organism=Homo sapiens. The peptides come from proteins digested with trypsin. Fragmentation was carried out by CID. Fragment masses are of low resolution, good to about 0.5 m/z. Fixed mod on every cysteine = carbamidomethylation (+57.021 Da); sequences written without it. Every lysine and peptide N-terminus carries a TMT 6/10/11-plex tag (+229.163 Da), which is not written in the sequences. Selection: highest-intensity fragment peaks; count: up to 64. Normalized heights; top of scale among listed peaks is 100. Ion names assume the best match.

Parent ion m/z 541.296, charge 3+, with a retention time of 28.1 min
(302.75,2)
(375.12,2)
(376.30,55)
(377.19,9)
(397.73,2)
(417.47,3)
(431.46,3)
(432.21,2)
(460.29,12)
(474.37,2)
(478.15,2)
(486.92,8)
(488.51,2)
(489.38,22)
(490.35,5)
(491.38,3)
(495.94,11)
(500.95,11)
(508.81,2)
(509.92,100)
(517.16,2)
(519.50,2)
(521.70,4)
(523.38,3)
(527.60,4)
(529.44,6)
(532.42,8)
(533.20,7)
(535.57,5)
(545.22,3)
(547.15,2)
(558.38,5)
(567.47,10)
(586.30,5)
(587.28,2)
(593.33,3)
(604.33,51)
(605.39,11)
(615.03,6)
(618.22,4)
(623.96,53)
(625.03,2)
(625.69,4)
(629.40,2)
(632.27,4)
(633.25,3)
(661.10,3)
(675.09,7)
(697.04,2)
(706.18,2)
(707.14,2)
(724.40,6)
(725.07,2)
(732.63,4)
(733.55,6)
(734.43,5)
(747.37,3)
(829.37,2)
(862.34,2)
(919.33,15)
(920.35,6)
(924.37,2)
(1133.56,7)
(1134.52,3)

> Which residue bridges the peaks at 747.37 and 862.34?
Gap: 114.97 | Match: aspartate (D) | Residue mass: 115.03

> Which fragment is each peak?
376.30: y1 +K, 489.38: y2 +L, 604.33: y3 +D, 495.94: y7^2+, 632.27: b4, 747.37: b5 +D, 862.34: b6 +D, 919.33: b7 +G, 460.29: b7^2+, 509.92: b8^2+ +V, 1133.56: b9 +D, 567.47: b9^2+, 623.96: b10^2+ +L, 500.95: b8-18^2+, 377.19: y1 isotope, 490.35: y2 isotope, 605.39: y3 isotope, 920.35: b7 isotope, 1134.52: b9 isotope

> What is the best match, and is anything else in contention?
1. DSLSDDGVDLK (99%)

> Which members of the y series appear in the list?
y1, y2, y3 and y7.